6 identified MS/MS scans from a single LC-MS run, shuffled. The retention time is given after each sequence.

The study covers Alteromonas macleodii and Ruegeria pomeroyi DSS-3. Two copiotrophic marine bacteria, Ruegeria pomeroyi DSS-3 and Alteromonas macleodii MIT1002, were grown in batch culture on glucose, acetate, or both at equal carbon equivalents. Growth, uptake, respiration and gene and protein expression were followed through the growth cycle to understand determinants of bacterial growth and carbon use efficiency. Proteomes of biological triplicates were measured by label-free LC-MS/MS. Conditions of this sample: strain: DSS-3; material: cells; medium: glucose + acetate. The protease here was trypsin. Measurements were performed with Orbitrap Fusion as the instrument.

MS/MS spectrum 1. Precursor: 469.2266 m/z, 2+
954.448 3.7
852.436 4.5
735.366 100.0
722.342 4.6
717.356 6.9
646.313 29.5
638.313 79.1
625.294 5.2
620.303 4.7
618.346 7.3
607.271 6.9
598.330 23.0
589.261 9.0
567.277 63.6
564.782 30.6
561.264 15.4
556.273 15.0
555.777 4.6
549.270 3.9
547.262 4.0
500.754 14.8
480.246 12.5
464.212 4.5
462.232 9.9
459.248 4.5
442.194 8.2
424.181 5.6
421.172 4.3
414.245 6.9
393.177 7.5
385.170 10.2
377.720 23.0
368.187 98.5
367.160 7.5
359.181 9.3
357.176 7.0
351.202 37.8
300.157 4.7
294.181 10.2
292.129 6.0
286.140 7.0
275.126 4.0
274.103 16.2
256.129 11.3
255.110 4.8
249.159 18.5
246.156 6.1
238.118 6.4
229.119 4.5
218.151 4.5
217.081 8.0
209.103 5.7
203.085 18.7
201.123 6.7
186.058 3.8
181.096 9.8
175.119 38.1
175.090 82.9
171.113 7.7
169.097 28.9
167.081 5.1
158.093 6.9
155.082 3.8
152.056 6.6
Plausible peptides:
* AMPASEGFK (confidence 99%)
Fragment annotation:
954.448 3.7 [?]
852.436 4.5 [?]
735.366 100.0 [y7]
722.342 4.6 [?]
717.356 6.9 [y7-H2O]
646.313 29.5 [?]
638.313 79.1 [y6]
625.294 5.2 [?]
620.303 4.7 [y6-H2O]
618.346 7.3 [?]
607.271 6.9 [?]
598.330 23.0 [?]
589.261 9.0 [int PASEGF]
567.277 63.6 [y5]
564.782 30.6 [?]
561.264 15.4 [?]
556.273 15.0 [?]
555.777 4.6 [?]
549.270 3.9 [y5-H2O]
547.262 4.0 [?]
500.754 14.8 [?]
480.246 12.5 [y4]
464.212 4.5 [?]
462.232 9.9 [y4-H2O]
459.248 4.5 [?]
442.194 8.2 [int PASEG]
424.181 5.6 [?]
421.172 4.3 [int SEGF]
414.245 6.9 [?]
393.177 7.5 [?]
385.170 10.2 [int PASE]
377.720 23.0 [?]
368.187 98.5 [y7^2+]
367.160 7.5 [?]
359.181 9.3 [y7-H2O^2+]
357.176 7.0 [?]
351.202 37.8 [y3]
300.157 4.7 [?]
294.181 10.2 [y2]
292.129 6.0 [?]
286.140 7.0 [?]
275.126 4.0 [?]
274.103 16.2 [int SEG]
256.129 11.3 [int PAS]
255.110 4.8 [?]
249.159 18.5 [?]
246.156 6.1 [?]
238.118 6.4 [int PAS-H2O]
229.119 4.5 [?]
218.151 4.5 [?]
217.081 8.0 [int SE]
209.103 5.7 [?]
203.085 18.7 [b2]
201.123 6.7 [?]
186.058 3.8 [?]
181.096 9.8 [?]
175.119 38.1 [?]
175.090 82.9 [a2]
171.113 7.7 [?]
169.097 28.9 [int PA]
167.081 5.1 [?]
158.093 6.9 [?]
155.082 3.8 [?]
152.056 6.6 [?]
RT: 46.9 min

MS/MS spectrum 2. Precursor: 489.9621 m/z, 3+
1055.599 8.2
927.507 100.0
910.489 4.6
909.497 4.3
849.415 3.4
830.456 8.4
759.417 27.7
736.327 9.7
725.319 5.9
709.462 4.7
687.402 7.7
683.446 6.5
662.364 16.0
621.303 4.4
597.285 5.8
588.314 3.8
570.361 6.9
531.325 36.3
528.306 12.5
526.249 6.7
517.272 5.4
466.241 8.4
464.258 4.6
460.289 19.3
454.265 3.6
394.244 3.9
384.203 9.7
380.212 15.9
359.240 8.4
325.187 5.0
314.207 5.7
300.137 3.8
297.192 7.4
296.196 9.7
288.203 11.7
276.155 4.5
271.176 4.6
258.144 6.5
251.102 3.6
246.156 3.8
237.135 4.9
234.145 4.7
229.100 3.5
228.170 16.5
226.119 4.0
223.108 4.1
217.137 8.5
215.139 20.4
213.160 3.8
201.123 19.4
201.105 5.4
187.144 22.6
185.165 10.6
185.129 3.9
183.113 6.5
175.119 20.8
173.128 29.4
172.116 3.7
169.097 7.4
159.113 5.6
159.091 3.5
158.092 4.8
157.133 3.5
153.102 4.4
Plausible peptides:
* VTIVKPAPMATALR (confidence 99%)
Fragment annotation:
1055.599 8.2 [y10]
927.507 100.0 [y9]
910.489 4.6 [y9-NH3]
909.497 4.3 [y9-H2O]
849.415 3.4 [?]
830.456 8.4 [y8]
759.417 27.7 [y7]
736.327 9.7 [?]
725.319 5.9 [?]
709.462 4.7 [b7]
687.402 7.7 [?]
683.446 6.5 [?]
662.364 16.0 [y6]
621.303 4.4 [?]
597.285 5.8 [?]
588.314 3.8 [?]
570.361 6.9 [?]
531.325 36.3 [y5]
528.306 12.5 [y10^2+]
526.249 6.7 [?]
517.272 5.4 [?]
466.241 8.4 [?]
464.258 4.6 [y9^2+]
460.289 19.3 [y4]
454.265 3.6 [?]
394.244 3.9 [int KPAP]
384.203 9.7 [?]
380.212 15.9 [y7^2+]
359.240 8.4 [y3]
325.187 5.0 [?]
314.207 5.7 [b3]
300.137 3.8 [int APM]
297.192 7.4 [int KPA]
296.196 9.7 [b3-H2O]
288.203 11.7 [y2]
276.155 4.5 [?]
271.176 4.6 [y2-NH3]
258.144 6.5 [?]
251.102 3.6 [?]
246.156 3.8 [?]
237.135 4.9 [?]
234.145 4.7 [?]
229.100 3.5 [int PM]
228.170 16.5 [int VK]
226.119 4.0 [?]
223.108 4.1 [?]
217.137 8.5 [?]
215.139 20.4 [int TI]
213.160 3.8 [int IV]
201.123 19.4 [b2]
201.105 5.4 [int PM-CO]
187.144 22.6 [int TI-CO]
185.165 10.6 [int IV-CO]
185.129 3.9 [int AL]
183.113 6.5 [b2-H2O]
175.119 20.8 [y1]
173.128 29.4 [a2]
172.116 3.7 [?]
169.097 7.4 [int PA]
159.113 5.6 [?]
159.091 3.5 [?]
158.092 4.8 [y1-NH3]
157.133 3.5 [int AL-CO]
153.102 4.4 [?]
RT: 71.0 min

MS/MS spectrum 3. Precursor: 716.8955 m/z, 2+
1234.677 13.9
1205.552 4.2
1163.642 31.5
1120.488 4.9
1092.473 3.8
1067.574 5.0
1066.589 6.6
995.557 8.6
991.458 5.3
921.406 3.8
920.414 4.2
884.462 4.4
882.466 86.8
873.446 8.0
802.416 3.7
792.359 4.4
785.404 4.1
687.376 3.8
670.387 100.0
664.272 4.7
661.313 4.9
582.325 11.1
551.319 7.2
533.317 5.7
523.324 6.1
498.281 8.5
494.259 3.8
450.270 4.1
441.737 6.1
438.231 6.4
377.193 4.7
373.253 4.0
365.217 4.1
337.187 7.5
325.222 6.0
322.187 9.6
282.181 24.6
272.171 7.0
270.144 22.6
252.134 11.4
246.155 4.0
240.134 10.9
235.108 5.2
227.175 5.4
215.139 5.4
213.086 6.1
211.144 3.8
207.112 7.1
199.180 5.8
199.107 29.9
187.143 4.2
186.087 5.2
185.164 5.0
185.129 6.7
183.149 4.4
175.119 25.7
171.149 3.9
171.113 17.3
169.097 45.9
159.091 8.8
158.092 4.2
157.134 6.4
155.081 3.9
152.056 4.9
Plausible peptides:
* TPAPALPDPAEVVR (confidence 99%)
Fragment annotation:
1234.677 13.9 [y12]
1205.552 4.2 [?]
1163.642 31.5 [y11]
1120.488 4.9 [?]
1092.473 3.8 [?]
1067.574 5.0 [?]
1066.589 6.6 [y10]
995.557 8.6 [y9]
991.458 5.3 [?]
921.406 3.8 [?]
920.414 4.2 [?]
884.462 4.4 [?]
882.466 86.8 [y8]
873.446 8.0 [?]
802.416 3.7 [?]
792.359 4.4 [?]
785.404 4.1 [?]
687.376 3.8 [?]
670.387 100.0 [y6]
664.272 4.7 [?]
661.313 4.9 [?]
582.325 11.1 [y11^2+]
551.319 7.2 [b6]
533.317 5.7 [?]
523.324 6.1 [a6]
498.281 8.5 [y9^2+]
494.259 3.8 [int PALPD]
450.270 4.1 [int PAPAL]
441.737 6.1 [y8^2+]
438.231 6.4 [b5]
377.193 4.7 [?]
373.253 4.0 [y3]
365.217 4.1 [?]
337.187 7.5 [int PAPA]
325.222 6.0 [?]
322.187 9.6 [?]
282.181 24.6 [int PAL]
272.171 7.0 [?]
270.144 22.6 [b3]
252.134 11.4 [b3-H2O]
246.155 4.0 [?]
240.134 10.9 [int APA]
235.108 5.2 [?]
227.175 5.4 [?]
215.139 5.4 [?]
213.086 6.1 [int PD]
211.144 3.8 [int LP]
207.112 7.1 [?]
199.180 5.8 [?]
199.107 29.9 [b2]
187.143 4.2 [?]
186.087 5.2 [?]
185.164 5.0 [?]
185.129 6.7 [int AL]
183.149 4.4 [int LP-CO]
175.119 25.7 [y1]
171.149 3.9 [?]
171.113 17.3 [a2]
169.097 45.9 [int PA]
159.091 8.8 [?]
158.092 4.2 [y1-NH3]
157.134 6.4 [int AL-CO]
155.081 3.9 [?]
152.056 4.9 [?]
RT: 87.0 min

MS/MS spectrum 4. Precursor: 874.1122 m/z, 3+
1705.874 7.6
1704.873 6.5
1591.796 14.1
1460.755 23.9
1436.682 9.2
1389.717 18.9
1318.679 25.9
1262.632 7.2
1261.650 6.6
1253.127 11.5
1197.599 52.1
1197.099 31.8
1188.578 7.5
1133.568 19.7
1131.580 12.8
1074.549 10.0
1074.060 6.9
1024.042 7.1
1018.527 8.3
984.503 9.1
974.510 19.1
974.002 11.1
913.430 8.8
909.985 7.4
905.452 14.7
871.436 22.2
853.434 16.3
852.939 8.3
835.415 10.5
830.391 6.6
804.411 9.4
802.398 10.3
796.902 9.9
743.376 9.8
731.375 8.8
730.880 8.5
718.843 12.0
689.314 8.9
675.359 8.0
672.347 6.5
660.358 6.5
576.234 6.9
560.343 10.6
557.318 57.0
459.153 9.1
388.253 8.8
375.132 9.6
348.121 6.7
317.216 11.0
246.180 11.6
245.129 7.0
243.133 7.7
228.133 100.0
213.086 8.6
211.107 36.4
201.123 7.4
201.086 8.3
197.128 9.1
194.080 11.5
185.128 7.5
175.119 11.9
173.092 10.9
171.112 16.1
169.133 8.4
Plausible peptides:
* VQMDTVELLMAAGKDITEDATAAVK (confidence 99%)
Fragment annotation:
1705.874 7.6 [y17 13C]
1704.873 6.5 [y17]
1591.796 14.1 [y16]
1460.755 23.9 [y15]
1436.682 9.2 [?]
1389.717 18.9 [y14]
1318.679 25.9 [y13]
1262.632 7.2 [?]
1261.650 6.6 [y12]
1253.127 11.5 [?]
1197.599 52.1 [y23^2+ 13C]
1197.099 31.8 [y23^2+]
1188.578 7.5 [y23-NH3^2+]
1133.568 19.7 [y11]
1131.580 12.8 [y22^2+]
1074.549 10.0 [?]
1074.060 6.9 [y21^2+]
1024.042 7.1 [?]
1018.527 8.3 [y10]
984.503 9.1 [?]
974.510 19.1 [y19^2+ 13C]
974.002 11.1 [y19^2+]
913.430 8.8 [?]
909.985 7.4 [?]
905.452 14.7 [y9]
871.436 22.2 [?]
853.434 16.3 [y17^2+ 13C]
852.939 8.3 [y17^2+]
835.415 10.5 [?]
830.391 6.6 [?]
804.411 9.4 [y8]
802.398 10.3 [?]
796.902 9.9 [?]
743.376 9.8 [?]
731.375 8.8 [?]
730.880 8.5 [y15^2+]
718.843 12.0 [?]
689.314 8.9 [?]
675.359 8.0 [y7]
672.347 6.5 [?]
660.358 6.5 [?]
576.234 6.9 [?]
560.343 10.6 [y6]
557.318 57.0 [?]
459.153 9.1 [?]
388.253 8.8 [y4]
375.132 9.6 [int QMD]
348.121 6.7 [int MDT]
317.216 11.0 [y3]
246.180 11.6 [y2]
245.129 7.0 [int LM]
243.133 7.7 [int EL]
228.133 100.0 [b2]
213.086 8.6 [?]
211.107 36.4 [b2-NH3]
201.123 7.4 [int TV]
201.086 8.3 [?]
197.128 9.1 [?]
194.080 11.5 [?]
185.128 7.5 [?]
175.119 11.9 [?]
173.092 10.9 [int AT]
171.112 16.1 [int AV]
169.133 8.4 [?]
RT: 144.4 min

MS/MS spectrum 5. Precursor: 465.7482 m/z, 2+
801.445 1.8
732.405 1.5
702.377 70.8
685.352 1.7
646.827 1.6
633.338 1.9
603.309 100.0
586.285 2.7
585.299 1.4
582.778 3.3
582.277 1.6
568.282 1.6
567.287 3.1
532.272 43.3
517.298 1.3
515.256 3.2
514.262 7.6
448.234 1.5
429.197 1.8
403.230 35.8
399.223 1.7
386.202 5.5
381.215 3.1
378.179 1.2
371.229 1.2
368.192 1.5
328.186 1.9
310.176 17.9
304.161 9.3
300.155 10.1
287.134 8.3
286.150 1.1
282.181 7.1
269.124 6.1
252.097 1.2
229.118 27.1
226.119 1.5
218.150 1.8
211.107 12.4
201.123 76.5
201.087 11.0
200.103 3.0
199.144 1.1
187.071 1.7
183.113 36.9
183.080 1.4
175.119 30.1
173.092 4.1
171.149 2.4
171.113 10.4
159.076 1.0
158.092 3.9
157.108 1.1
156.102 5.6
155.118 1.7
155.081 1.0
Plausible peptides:
* EVVAEVER (confidence 99%)
Fragment annotation:
801.445 1.8 [y7]
732.405 1.5 [?]
702.377 70.8 [y6]
685.352 1.7 [y6-NH3]
646.827 1.6 [?]
633.338 1.9 [?]
603.309 100.0 [y5]
586.285 2.7 [y5-NH3]
585.299 1.4 [y5-H2O]
582.778 3.3 [?]
582.277 1.6 [?]
568.282 1.6 [?]
567.287 3.1 [?]
532.272 43.3 [y4]
517.298 1.3 [?]
515.256 3.2 [?]
514.262 7.6 [y4-H2O]
448.234 1.5 [?]
429.197 1.8 [int AEVE]
403.230 35.8 [y3]
399.223 1.7 [b4]
386.202 5.5 [y3-NH3]
381.215 3.1 [b4-H2O]
378.179 1.2 [?]
371.229 1.2 [a4]
368.192 1.5 [?]
328.186 1.9 [b3]
310.176 17.9 [b3-H2O]
304.161 9.3 [y2]
300.155 10.1 [int VAE]
287.134 8.3 [y2-NH3]
286.150 1.1 [y2-H2O]
282.181 7.1 [?]
269.124 6.1 [?]
252.097 1.2 [?]
229.118 27.1 [b2]
226.119 1.5 [?]
218.150 1.8 [?]
211.107 12.4 [b2-H2O]
201.123 76.5 [a2]
201.087 11.0 [int AE]
200.103 3.0 [?]
199.144 1.1 [int VV]
187.071 1.7 [?]
183.113 36.9 [?]
183.080 1.4 [?]
175.119 30.1 [y1]
173.092 4.1 [int AE-CO]
171.149 2.4 [int VV-CO]
171.113 10.4 [int VA]
159.076 1.0 [?]
158.092 3.9 [y1-NH3]
157.108 1.1 [y1-H2O]
156.102 5.6 [?]
155.118 1.7 [?]
155.081 1.0 [?]
RT: 41.2 min

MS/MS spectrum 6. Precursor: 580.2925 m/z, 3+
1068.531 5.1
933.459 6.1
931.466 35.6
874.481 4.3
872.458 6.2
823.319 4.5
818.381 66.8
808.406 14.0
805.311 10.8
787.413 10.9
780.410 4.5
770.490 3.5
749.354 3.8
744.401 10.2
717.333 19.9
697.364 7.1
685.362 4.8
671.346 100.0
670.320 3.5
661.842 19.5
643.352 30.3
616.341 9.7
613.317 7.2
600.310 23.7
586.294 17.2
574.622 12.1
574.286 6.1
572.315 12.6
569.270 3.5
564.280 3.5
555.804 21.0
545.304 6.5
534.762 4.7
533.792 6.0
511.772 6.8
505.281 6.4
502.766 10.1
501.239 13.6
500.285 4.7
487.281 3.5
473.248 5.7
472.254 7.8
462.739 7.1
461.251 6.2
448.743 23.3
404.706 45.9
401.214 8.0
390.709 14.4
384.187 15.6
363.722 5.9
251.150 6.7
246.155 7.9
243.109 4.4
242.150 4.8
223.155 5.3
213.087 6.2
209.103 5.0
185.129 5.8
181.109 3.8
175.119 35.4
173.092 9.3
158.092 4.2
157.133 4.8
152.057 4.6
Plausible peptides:
* RDTGAVAHLTMNAPER (confidence 99%)
Fragment annotation:
1068.531 5.1 [y9]
933.459 6.1 [?]
931.466 35.6 [y8]
874.481 4.3 [?]
872.458 6.2 [?]
823.319 4.5 [?]
818.381 66.8 [y7]
808.406 14.0 [b8]
805.311 10.8 [?]
787.413 10.9 [?]
780.410 4.5 [a8]
770.490 3.5 [?]
749.354 3.8 [?]
744.401 10.2 [?]
717.333 19.9 [y6]
697.364 7.1 [?]
685.362 4.8 [?]
671.346 100.0 [b7]
670.320 3.5 [?]
661.842 19.5 [?]
643.352 30.3 [a7]
616.341 9.7 [?]
613.317 7.2 [?]
600.310 23.7 [b6]
586.294 17.2 [y5]
574.622 12.1 [precursor-NH3^3+]
574.286 6.1 [precursor-H2O^3+]
572.315 12.6 [a6]
569.270 3.5 [y5-NH3]
564.280 3.5 [?]
555.804 21.0 [?]
545.304 6.5 [?]
534.762 4.7 [y9^2+]
533.792 6.0 [?]
511.772 6.8 [b10^2+]
505.281 6.4 [?]
502.766 10.1 [b10-H2O^2+]
501.239 13.6 [b5]
500.285 4.7 [?]
487.281 3.5 [?]
473.248 5.7 [a5]
472.254 7.8 [y4]
462.739 7.1 [?]
461.251 6.2 [b9^2+]
448.743 23.3 [?]
404.706 45.9 [b8^2+]
401.214 8.0 [y3]
390.709 14.4 [?]
384.187 15.6 [y3-NH3]
363.722 5.9 [?]
251.150 6.7 [int HL]
246.155 7.9 [?]
243.109 4.4 [?]
242.150 4.8 [int AVA]
223.155 5.3 [int HL-CO]
213.087 6.2 [?]
209.103 5.0 [int AH]
185.129 5.8 [?]
181.109 3.8 [int AH-CO]
175.119 35.4 [y1]
173.092 9.3 [?]
158.092 4.2 [y1-NH3]
157.133 4.8 [?]
152.057 4.6 [?]
RT: 53.3 min